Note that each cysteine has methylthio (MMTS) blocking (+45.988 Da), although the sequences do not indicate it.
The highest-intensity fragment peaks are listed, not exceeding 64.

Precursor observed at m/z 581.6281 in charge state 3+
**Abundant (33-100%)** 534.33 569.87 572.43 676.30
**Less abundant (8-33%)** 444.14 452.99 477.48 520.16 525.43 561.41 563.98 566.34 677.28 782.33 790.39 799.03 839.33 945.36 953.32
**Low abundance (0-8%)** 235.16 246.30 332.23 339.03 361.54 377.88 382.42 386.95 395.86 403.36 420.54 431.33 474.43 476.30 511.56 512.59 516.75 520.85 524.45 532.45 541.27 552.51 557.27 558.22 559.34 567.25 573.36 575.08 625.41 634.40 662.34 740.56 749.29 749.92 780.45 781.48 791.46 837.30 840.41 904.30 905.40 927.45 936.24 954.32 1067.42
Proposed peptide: RLGFTSQNYVTDDVK (prob. 99%)
Mods: none | Monoisotopic mass: 1741.8635 Da | Precursor mass error: -0.6 ppm | Intensity explained: 54% | Bonds covered: 8 of 14 | Species: Bemisia tabaci | Measured neutral mass: 1741.862 Da | Residues the ladder does not order: R1-F4, T5-S6, V10-T11
Marked peaks:
y4+: 476.30
y6+ +VT: 676.30
y7+ +Y: 839.33
y8+ +N: 953.32
y8++: 477.48
y9++ +Q: 541.27
b4+: 474.43
b6+ +TS: 662.34
b7+ +Q: 790.39
b7++: 395.86
b8+ +N: 904.30
b8++: 452.99
b9+ +Y: 1067.42
b9++: 534.33
b13++: 749.29
b14++ +V: 799.03
b5-H2O+: 557.27
b9-H2O++: 525.43
b8-NH3++ or b8-H2O++: 444.14
y6+ M+1: 677.28
b7+ M+1: 791.46
y7+ M+1: 840.41
b8+ M+1: 905.40
y8+ M+1: 954.32

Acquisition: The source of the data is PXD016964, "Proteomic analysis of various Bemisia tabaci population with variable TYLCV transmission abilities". Source species: Bemisia tabaci. Sample conditions: material: whole adult insects; medium: cotton seedlings. Peptides were produced with trypsin as the protease. MS/MS acquired on LTQ Orbitrap Velos. Expect fragment mass errors of up to 0.5 m/z.